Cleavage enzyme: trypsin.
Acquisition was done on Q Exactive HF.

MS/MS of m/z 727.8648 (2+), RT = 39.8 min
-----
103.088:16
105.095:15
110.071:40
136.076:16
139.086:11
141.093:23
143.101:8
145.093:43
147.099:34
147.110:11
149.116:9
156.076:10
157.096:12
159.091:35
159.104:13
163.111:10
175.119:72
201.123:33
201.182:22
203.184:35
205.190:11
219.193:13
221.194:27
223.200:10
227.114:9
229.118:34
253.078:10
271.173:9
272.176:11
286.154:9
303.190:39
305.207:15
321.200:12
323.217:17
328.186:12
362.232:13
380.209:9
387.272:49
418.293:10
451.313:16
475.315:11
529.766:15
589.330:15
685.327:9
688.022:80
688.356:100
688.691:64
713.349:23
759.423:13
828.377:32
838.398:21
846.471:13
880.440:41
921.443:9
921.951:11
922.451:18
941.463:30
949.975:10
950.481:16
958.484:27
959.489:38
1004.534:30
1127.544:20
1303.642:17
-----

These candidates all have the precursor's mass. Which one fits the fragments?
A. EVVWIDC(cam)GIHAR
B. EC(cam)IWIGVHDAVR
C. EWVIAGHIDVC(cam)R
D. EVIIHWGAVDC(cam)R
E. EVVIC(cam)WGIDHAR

A - EVVWIDC(cam)GIHAR.

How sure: 0.99
Peak identities: [(110.071, "Imm-H"), (159.091, "Imm-W"), (175.119, "y1"), (201.123, "a2"), (229.118, "b2"), (328.186, "b3"), (713.349, "y6"), (828.377, "y7"), (941.463, "y8"), (1127.544, "y9")]